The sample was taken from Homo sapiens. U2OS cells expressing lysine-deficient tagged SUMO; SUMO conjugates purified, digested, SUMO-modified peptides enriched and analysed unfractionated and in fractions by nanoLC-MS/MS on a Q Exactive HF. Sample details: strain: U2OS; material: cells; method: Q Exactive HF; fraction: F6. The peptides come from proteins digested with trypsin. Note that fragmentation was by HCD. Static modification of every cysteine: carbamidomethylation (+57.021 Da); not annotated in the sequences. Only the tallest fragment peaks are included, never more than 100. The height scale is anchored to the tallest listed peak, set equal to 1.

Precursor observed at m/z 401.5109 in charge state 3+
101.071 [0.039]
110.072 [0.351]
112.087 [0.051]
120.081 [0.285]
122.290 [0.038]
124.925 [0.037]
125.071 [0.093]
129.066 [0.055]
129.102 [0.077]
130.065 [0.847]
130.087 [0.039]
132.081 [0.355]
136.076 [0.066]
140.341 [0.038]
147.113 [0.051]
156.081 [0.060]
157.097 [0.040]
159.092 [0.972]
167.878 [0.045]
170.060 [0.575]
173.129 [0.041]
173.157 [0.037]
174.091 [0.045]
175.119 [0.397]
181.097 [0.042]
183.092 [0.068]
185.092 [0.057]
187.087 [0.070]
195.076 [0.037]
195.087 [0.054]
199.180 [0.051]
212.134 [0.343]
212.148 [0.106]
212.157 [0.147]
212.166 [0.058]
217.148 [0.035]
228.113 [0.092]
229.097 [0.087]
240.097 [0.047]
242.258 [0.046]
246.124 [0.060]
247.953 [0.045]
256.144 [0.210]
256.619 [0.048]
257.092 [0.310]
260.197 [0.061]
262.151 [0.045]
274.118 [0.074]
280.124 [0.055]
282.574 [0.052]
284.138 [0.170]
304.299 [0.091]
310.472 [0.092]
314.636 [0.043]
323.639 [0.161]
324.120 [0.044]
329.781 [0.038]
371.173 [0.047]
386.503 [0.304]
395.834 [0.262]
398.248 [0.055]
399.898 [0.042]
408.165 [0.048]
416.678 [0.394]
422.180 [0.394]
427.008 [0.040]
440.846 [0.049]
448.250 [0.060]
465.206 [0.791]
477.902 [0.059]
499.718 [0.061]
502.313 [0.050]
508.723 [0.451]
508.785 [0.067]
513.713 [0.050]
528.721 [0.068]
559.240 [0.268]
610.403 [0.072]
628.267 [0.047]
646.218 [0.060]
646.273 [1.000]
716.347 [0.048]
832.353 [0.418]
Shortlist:
1. WSPWSHCSR [0.99]
Monoisotopic mass: 1201.5087 Da
Precursor error: +1.8 ppm
Share of listed intensity explained: 54%
Bonds covered: 8 of 8
From protein: A disintegrin and metalloproteinase with thrombospondin motifs 12 (ADAMTS12, P58397)
Species: Homo sapiens
Precursor neutral mass: 1201.511 Da
Annotation: [(110.072, "imm. H"), (112.087, "imm. R-NH3"), (157.097, "SP-CO internal"), (159.092, "imm. W"), (175.119, "y1"), (185.092, "SP internal"), (246.124, "a2"), (256.144, "PW-CO internal"), (262.151, "y2"), (274.118, "b2"), (280.124, "y4++"), (284.138, "PW internal"), (310.472, "y7+++"), (314.636, "y5-H2O++"), (323.639, "y5++"), (371.173, "b3"), (395.834, "parent-NH3+++"), (408.165, "y6-NH3++"), (416.678, "y6++"), (422.180, "y3"), (465.206, "y7++"), (499.718, "y8-H2O++"), (508.723, "y8++"), (559.240, "y4"), (628.267, "y5-H2O"), (646.273, "y5"), (832.353, "y6")]